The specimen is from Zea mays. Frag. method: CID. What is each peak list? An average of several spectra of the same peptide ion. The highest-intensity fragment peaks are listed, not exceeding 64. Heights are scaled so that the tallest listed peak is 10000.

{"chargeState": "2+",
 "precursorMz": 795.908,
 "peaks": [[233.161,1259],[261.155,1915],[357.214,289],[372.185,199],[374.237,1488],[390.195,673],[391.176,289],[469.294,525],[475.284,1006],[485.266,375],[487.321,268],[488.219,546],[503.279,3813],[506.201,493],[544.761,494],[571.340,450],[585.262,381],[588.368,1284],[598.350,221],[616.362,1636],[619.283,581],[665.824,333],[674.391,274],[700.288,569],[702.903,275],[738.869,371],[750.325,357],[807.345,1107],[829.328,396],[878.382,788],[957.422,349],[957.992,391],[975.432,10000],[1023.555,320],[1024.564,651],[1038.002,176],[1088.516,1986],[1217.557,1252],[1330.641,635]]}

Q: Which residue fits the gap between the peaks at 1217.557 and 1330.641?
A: Observed difference: 113.084. Matching residue: leucine or isoleucine (L/I). Residue mass: 113.084.

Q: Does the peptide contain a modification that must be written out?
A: No, none to report.

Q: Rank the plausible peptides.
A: FLLELPAGMLDDEK
Est. probability: 99%

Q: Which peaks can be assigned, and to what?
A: 975.432 = y9 | 503.279 = b4 | 1088.516 = y10 | 261.155 = b2 | 616.362 = b5 | 374.237 = b3 | 588.368 = a5 | 233.161 = a2 | 1217.557 = y11 | 807.345 = y7 | 475.284 = a4 | 878.382 = y8 | 1330.641 = y12 | 619.283 = y5 | 488.219 = y9²⁺ | 469.294 = int. LLEL | 544.761 = y10²⁺ | 506.201 = y4 | 585.262 = int. PAGMLD | 485.266 = b4-H2O | 750.325 = y6 | 957.422 = y9-H2O | 665.824 = y12²⁺ | 391.176 = y3 | 598.350 = b5-H2O

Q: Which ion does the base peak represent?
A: m/z 975.432, ion y9, the last 9 residues (PAGMLDDEK), charge 1+.

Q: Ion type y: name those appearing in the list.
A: y3, y4, y5, y6, y7, y8, y9, y10, y11 and y12.